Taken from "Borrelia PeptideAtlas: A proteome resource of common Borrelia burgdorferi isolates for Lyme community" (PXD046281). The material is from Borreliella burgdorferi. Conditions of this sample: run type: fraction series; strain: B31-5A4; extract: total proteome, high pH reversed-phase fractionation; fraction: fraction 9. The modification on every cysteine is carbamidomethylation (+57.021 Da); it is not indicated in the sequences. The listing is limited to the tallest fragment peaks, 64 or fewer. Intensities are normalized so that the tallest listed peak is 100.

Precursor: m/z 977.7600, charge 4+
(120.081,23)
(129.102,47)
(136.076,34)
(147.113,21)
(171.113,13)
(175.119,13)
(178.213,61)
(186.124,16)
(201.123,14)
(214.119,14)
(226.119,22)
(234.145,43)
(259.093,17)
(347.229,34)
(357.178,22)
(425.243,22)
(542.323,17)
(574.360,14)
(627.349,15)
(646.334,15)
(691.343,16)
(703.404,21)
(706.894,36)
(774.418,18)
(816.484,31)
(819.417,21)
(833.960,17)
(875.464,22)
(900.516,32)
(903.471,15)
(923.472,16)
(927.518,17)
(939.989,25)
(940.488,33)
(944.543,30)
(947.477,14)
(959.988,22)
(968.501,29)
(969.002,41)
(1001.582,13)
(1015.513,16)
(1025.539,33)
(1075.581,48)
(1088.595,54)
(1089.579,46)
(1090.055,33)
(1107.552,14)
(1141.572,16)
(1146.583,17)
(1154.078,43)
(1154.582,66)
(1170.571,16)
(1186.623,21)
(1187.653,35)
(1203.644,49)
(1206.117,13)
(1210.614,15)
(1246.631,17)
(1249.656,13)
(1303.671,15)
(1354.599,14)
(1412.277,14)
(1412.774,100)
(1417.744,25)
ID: ALNKEAFTKENYLDLQGLEEIANVQMQLENIISK selected as M+1
P(correct): 60%
Also possible: ALNKEAFTKENYLDLQGLEEIAN(deam)VQMQLENIISK (confidence 30%)
Precursor neutral mass: 3907.011 Da (M+1 peak)
Marked peaks (top candidate): 120.081 imm F, 129.102 y1-H2O, 136.076 imm Y, 147.113 y1, 234.145 y2, 347.229 y3, 357.178 int. DLQ, 574.360 y5, 627.349 b6, 703.404 y6, 774.418 b7, 816.484 y7, 819.417 b14²⁺, 875.464 b8, 927.518 y8-NH3, 939.989 b16²⁺, 940.488 b16²⁺ 13C, 944.543 y8, 959.988 b17-NH3²⁺, 968.501 b17²⁺, 969.002 b17²⁺ 13C, 1075.581 y9, 1154.078 b20²⁺, 1154.582 b20²⁺ 13C, 1186.623 y10-NH3, 1203.644 y10, 1210.614 b21²⁺, 1246.631 b11, 1249.656 y22²⁺